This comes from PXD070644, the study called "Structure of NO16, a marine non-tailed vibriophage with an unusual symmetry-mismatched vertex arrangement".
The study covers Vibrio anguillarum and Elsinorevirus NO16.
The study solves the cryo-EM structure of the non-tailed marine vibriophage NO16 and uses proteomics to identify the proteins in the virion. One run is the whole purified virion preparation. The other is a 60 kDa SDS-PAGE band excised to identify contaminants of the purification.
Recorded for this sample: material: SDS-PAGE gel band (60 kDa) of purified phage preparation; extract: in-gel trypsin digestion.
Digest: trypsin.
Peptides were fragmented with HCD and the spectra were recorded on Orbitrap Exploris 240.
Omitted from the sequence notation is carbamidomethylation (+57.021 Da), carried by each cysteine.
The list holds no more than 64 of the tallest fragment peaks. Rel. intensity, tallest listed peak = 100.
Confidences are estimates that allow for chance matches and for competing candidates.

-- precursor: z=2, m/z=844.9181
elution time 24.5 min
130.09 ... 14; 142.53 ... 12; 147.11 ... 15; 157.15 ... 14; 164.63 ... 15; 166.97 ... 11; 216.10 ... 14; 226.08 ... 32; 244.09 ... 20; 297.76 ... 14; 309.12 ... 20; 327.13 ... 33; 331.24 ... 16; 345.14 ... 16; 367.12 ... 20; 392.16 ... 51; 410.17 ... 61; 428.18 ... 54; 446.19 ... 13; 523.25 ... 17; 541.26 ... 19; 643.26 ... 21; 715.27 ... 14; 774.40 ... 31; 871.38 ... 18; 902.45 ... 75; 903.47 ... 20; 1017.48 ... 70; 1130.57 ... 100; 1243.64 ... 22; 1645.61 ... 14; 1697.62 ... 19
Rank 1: ENTTIIDGAGEEQAIK, probability 99%
PTMs: none
Formula: C70H117N19O29
Theoretical neutral mass: 1687.8265 Da
Share of listed intensity explained: 61%
Explained peaks:
130.09 ... 14 (y1-NH3); 142.53 ... 12 (n/a); 147.11 ... 15 (y1); 157.15 ... 14 (n/a); 164.63 ... 15 (n/a); 166.97 ... 11 (n/a); 216.10 ... 14 (a2); 226.08 ... 32 (b2-H2O); 244.09 ... 20 (b2); 297.76 ... 14 (n/a); 309.12 ... 20 (n/a); 327.13 ... 33 (b3-H2O); 331.24 ... 16 (y3); 345.14 ... 16 (b3); 367.12 ... 20 (n/a); 392.16 ... 51 (n/a); 410.17 ... 61 (n/a); 428.18 ... 54 (b4-H2O); 446.19 ... 13 (b4); 523.25 ... 17 (n/a); 541.26 ... 19 (b5-H2O); 643.26 ... 21 (n/a); 715.27 ... 14 (n/a); 774.40 ... 31 (y7); 871.38 ... 18 (n/a); 902.45 ... 75 (y9); 903.47 ... 20 (n/a); 1017.48 ... 70 (y10); 1130.57 ... 100 (y11); 1243.64 ... 22 (y12); 1645.61 ... 14 (n/a); 1697.62 ... 19 (n/a)